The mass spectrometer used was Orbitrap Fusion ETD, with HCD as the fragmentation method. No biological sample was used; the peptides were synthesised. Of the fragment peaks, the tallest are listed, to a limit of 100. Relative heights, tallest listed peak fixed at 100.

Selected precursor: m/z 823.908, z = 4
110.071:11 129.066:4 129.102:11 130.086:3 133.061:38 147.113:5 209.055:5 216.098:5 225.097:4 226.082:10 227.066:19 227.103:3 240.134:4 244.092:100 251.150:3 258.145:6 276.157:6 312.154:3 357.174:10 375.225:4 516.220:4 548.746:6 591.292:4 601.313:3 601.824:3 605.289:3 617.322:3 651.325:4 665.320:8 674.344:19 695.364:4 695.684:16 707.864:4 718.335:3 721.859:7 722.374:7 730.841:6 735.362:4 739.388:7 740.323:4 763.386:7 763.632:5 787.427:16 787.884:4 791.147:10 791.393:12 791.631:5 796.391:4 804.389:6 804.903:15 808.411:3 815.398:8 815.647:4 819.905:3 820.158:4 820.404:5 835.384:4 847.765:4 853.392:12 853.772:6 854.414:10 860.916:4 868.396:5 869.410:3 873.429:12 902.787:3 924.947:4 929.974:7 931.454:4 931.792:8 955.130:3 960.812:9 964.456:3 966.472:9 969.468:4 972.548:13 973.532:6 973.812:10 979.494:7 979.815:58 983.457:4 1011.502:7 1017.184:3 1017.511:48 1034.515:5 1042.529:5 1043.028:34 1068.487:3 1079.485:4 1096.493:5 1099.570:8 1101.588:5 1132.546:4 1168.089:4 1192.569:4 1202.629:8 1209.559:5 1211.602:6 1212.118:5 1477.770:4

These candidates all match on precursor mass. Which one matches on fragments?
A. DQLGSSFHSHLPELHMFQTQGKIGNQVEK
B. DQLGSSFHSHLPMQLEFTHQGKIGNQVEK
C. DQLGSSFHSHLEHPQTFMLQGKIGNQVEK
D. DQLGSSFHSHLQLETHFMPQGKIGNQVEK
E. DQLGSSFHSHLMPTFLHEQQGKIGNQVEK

A - DQLGSSFHSHLPELHMFQTQGKIGNQVEK.

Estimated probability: 99%
Annotation: imm(H) 110.071; y1-H2O 129.102; y1-NH3 130.086; y1 147.113; a2 216.098; b2-H2O 226.082; b2-NH3 227.066; b2 244.092; y2-H2O 258.145; y2 276.157; b3 357.174; y3 375.225; b10^2 548.746; y11^2 601.313; y11^2+i 601.824; b11^2 605.289; y5 617.322; y6 674.344; y18^3 695.364; b13^2 718.335; y7 787.427; y24^3 931.454; y24^3+i 931.792; y9 972.548; y26^3 979.494; y27^3 1017.184; y18^2 1042.529; a10 1068.487; b10 1096.493; y21-NH3^2 1202.629; b11 1209.559